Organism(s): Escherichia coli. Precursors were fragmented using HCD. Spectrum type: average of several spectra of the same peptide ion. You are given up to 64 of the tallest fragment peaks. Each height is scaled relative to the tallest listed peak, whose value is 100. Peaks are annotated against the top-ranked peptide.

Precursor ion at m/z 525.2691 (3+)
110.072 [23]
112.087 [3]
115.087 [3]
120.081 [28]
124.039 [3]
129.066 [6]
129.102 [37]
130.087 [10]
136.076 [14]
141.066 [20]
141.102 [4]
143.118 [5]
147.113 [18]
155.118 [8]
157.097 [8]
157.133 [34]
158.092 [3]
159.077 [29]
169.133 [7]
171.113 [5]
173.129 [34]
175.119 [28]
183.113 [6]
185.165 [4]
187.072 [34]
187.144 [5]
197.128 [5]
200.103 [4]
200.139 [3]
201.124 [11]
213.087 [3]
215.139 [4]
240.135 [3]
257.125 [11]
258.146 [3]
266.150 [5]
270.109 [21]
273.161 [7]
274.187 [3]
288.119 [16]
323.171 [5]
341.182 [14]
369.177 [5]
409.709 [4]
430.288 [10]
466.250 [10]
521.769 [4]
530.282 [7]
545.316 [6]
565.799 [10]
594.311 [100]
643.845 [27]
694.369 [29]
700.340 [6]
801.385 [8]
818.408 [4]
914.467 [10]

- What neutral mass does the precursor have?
  The m/z less the proton mass (1.00728), all multiplied by 3, is 1572.785 Da.

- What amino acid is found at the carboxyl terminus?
  Arginine (R)

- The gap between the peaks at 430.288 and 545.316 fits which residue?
  Gap of 115.028 observed, consistent with residue mass 115.027 for aspartate (D).

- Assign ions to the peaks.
  immonium R-NH3	112.087
internal GA	129.066
internal VG-CO	129.102
internal VG	157.097
y1-NH3	158.092
a2	159.077
internal TV-CO	173.129
y1	175.119
internal TV-H2O	183.113
b2	187.072
internal LT-CO	187.144
internal LT-H2O	197.128
internal AQ	200.103
internal TV	201.124
internal LT	215.139
internal TVG-H2O	240.135
internal GAQ	257.125
internal TVG	258.146
b3-H2O	270.109
y4^2	273.161
y2	274.187
b3	288.119
b4-H2O	369.177
y7^2	409.709
y3	430.288
y8^2	466.250
y9-NH3^2	521.769
y9^2	530.282
y4	545.316
y10^2	565.799
y11^2	594.311
y12^2	643.845
y13^2	694.369
b14^2	700.340
y7-NH3	801.385
y7	818.408
b10	914.467

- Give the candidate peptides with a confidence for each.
  GETVGAQLTGDDRVR (near certain, 99%)